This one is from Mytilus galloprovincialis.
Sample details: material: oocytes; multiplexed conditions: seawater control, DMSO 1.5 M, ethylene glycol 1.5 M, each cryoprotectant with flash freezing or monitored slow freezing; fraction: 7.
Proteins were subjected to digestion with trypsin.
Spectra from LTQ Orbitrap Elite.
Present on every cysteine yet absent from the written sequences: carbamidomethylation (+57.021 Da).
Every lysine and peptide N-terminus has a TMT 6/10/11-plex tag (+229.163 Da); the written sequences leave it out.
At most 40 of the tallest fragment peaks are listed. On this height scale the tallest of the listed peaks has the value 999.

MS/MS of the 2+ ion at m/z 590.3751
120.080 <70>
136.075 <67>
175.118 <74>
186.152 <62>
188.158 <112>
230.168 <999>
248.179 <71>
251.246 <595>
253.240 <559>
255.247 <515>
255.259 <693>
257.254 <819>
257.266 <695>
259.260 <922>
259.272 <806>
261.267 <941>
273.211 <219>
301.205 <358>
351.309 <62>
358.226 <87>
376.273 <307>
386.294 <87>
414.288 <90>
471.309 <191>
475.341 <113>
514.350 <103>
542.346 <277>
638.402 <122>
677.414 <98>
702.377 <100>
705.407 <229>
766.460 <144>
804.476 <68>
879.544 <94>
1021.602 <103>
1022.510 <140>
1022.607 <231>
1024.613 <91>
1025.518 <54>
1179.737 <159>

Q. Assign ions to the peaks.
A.
376.273  y1
475.341  y2
638.402  y3
766.460  y5
879.544  y6
301.205  b1
414.288  b2
471.309  b3
542.346  b4
705.407  b5
804.476  b6
273.211  a1
386.294  a2
514.350  a4
677.414  a5
1179.737  precursor
136.075  imm. Y
230.168  tag ion

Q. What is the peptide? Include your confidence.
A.
* ALGAYVK (firm, 99%)

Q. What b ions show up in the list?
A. b1, b2, b3, b4, b5 and b6.

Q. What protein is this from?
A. All-trans-retinol dehydrogenase (NAD+) (MGAL_10B071857, A0A8B6CKL4), residues 88 to 94.

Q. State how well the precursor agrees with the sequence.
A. Compared with the calculated m/z (590.3787), the error amounts to -6.1 ppm.

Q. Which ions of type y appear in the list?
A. y1, y2, y3, y5 and y6.